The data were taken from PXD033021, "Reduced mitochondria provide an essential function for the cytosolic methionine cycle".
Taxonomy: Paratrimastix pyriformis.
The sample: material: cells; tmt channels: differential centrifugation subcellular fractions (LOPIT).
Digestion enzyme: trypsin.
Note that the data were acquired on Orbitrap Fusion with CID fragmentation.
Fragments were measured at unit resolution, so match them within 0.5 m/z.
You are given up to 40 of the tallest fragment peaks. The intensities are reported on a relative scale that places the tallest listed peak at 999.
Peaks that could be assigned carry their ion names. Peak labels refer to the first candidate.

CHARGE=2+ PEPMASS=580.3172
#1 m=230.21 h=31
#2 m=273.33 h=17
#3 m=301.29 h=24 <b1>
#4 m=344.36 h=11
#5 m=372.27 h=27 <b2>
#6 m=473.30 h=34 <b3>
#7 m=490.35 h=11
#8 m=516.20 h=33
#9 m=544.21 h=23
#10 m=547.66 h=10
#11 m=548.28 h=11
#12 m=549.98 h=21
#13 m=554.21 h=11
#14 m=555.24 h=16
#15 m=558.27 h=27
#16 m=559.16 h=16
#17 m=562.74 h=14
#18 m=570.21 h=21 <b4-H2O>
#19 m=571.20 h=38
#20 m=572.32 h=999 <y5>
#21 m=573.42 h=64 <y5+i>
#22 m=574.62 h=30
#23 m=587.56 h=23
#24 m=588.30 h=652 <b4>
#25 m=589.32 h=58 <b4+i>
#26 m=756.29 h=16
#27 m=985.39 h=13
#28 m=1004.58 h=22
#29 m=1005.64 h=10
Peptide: [+229.1629]-AATDPATQR
How sure: 99%
Modified residues: a TMT 6/10/11-plex tag on the N-terminus
Error: +0.2 ppm
Matched intensity: 82%
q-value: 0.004
Species: Paratrimastix pyriformis
Neutral mass: 1158.620 Da
Specificity: one end was not made by the enzyme